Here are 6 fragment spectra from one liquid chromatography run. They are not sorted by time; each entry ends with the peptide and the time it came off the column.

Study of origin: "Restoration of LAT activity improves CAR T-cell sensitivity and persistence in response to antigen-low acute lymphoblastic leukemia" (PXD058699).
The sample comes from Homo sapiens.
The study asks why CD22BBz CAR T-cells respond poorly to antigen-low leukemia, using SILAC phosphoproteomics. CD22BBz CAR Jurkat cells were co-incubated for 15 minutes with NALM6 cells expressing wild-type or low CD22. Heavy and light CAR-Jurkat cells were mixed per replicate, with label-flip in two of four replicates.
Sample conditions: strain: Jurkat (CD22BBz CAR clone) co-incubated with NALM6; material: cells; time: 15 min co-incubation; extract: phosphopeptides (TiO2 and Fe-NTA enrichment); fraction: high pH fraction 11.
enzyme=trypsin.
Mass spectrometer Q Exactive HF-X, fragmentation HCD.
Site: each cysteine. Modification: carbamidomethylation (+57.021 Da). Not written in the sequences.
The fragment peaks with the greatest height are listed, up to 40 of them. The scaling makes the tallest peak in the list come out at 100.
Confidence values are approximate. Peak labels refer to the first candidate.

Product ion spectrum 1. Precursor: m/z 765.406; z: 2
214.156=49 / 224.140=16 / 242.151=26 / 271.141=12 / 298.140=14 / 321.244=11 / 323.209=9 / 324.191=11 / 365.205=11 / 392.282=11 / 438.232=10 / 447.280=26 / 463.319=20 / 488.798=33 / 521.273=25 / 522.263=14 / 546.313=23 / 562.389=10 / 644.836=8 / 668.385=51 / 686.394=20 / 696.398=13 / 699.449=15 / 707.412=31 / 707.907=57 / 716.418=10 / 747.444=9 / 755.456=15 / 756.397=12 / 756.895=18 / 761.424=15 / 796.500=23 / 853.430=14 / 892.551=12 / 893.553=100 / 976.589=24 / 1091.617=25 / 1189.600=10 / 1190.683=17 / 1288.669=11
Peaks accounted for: y3 321.244; y4 392.282; y5 463.319; y6 562.389; y7 699.449; y8 796.500; y9 893.553; y9^2 447.280; y11 1189.600; y12 1288.669; y12^2 644.836; b2 242.151; y10-H3PO4 976.589; y10-H3PO4^2 488.798; y11-H3PO4 1091.617; y11-H3PO4^2 546.313; y12-H3PO4 1190.683; b2-H2O 224.140; b3-H2O 323.209; b3-NH3 324.191; b4-H2O 438.232; a2 214.156; prec-H3PO4^2 716.418; prec-H2O^2 756.397; prec-NH3^2 756.895
Sequence: QIVDT[+79.9663]PPHVAAGLK[+4.0251] (prob. 0.99)
RT: 64.6 min

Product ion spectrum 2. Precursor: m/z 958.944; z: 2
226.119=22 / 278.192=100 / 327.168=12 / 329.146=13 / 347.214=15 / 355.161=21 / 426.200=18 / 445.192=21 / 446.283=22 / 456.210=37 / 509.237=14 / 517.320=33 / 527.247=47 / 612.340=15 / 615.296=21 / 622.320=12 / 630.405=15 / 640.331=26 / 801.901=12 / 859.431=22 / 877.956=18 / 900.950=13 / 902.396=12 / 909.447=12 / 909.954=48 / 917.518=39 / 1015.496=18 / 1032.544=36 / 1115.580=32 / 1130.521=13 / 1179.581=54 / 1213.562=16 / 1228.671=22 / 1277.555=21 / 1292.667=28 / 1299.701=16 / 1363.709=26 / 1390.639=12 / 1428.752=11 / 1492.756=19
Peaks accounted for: y2 278.192; y3 445.192; y5 615.296; y9 1015.496; y10 1130.521; y11 1277.555; y12 1390.639; b3 327.168; b4 456.210; b5 527.247; b6 640.331; b8 902.396; y3-H3PO4 347.214; y4-H3PO4 446.283; y5-H3PO4 517.320; y6-H3PO4 630.405; y9-H3PO4 917.518; y10-H3PO4 1032.544; y11-H3PO4 1179.581; y11-CH4SO 1213.562; y12-H3PO4 1292.667; y13-H3PO4 1363.709; y14-H3PO4 1492.756; y16-H3PO4^2 859.431; b5-H2O 509.237; b6-H2O 622.320; a6 612.340; prec-H3PO4^2 909.954; int PQ 226.119; int QEA 329.146; int PQE 355.161; int PQEA 426.200
Sequence: TPQEAIM[+15.9949]DGTEIAVS[+79.9663]PR[+6.0201] (prob. 0.99)
RT: 72.4 min

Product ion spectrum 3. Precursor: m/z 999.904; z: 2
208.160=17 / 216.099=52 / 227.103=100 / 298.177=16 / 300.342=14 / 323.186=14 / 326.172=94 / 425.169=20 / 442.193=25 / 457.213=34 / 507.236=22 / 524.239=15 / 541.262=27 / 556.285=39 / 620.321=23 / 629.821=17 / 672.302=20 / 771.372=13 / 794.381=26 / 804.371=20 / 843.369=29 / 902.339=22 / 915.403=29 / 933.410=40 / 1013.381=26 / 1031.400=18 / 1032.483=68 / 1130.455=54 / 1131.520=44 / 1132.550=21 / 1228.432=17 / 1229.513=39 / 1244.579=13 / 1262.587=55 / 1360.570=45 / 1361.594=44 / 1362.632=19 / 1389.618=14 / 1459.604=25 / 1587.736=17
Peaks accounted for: y2 208.160; y3 323.186; y10 1228.432; b2 216.099; b4 442.193; b5 541.262; b6 672.302; b7 771.372; y5-H3PO4 507.236; y6-H3PO4 620.321; y8-H3PO4 902.339; y10-H3PO4 1130.455; y11-H3PO4 1229.513; y12-H3PO4 1360.570; y15-H3PO4^2 843.369; b4-NH3 425.169; b5-NH3 524.239; int PEV 326.172; int PEVM 457.213
Sequence: TNPEVMVVES[+79.9663]DLS[+79.9663]DDGK[+4.0251] (prob. 0.99)
RT: 89.7 min

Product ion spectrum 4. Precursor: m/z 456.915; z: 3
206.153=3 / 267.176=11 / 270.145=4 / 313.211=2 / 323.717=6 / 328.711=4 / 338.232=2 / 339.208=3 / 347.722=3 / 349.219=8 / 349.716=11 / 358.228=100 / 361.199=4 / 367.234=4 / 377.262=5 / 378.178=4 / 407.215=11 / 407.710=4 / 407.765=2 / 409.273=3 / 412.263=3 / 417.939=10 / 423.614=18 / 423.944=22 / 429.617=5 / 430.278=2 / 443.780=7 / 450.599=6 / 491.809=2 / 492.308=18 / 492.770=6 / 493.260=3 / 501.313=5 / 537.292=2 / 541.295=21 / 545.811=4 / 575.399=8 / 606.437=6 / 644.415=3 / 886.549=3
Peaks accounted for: y3 377.262; y5 606.437; y8^2 492.770; y9^2 541.295; y9^3 361.199; y6-H3PO4^2 338.232; y8-H3PO4 886.549; y8-H3PO4^2 443.780; y9-H3PO4^2 492.308; b3-H2O 270.145; b11-H3PO4^2 545.811
Sequence: SSLPPNS[+79.9663]PK[+4.0251]PVR[+6.0201] (prob. 0.99)
RT: 37.3 min

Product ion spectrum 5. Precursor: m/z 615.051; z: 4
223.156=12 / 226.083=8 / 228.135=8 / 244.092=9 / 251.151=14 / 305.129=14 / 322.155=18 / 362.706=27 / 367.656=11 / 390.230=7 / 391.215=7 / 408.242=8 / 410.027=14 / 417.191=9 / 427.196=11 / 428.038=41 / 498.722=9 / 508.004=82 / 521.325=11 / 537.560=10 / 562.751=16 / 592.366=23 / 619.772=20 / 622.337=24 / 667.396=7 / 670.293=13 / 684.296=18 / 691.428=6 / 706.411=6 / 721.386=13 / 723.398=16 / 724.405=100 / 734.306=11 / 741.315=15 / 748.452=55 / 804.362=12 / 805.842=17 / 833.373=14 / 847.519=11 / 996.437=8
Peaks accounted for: y3 408.242; y4 521.325; y5 592.366; y6 691.428; y7 748.452; y8 847.519; b2 251.151; b6 734.306; b6^2 367.656; b7 833.373; b7^2 417.191; b8 996.437; b8^2 498.722; b9^2 562.751; b10^2 619.772; b11^2 684.296; b12^2 741.315; b13^2 805.842; b13^3 537.560; y3-H2O 390.230; y3-NH3 391.215; a2 223.156; int NE-H2O 226.083; int GVA 228.135; int NE 244.092
Sequence: HIDCAHVYQNENEVGVAIQEK[+4.0251] (prob. 0.99)
RT: 57.6 min

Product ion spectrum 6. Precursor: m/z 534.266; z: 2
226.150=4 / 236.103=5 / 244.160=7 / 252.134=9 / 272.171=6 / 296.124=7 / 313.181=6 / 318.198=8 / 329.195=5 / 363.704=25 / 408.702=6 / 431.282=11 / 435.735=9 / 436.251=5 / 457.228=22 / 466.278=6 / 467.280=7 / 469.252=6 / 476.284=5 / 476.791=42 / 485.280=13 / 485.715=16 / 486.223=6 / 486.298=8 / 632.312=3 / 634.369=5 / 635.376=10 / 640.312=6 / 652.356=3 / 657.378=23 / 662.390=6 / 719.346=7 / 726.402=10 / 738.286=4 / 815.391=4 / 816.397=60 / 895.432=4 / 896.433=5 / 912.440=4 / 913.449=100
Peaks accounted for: y5 469.252; y6 632.312; y7 719.346; y8 816.397; y8^2 408.702; y9 913.449; y9^2 457.228; b3 252.134; y9-H2O 895.432
Sequence: GPPPSYGGSSR[+6.0201] (prob. 0.99)
RT: 23.8 min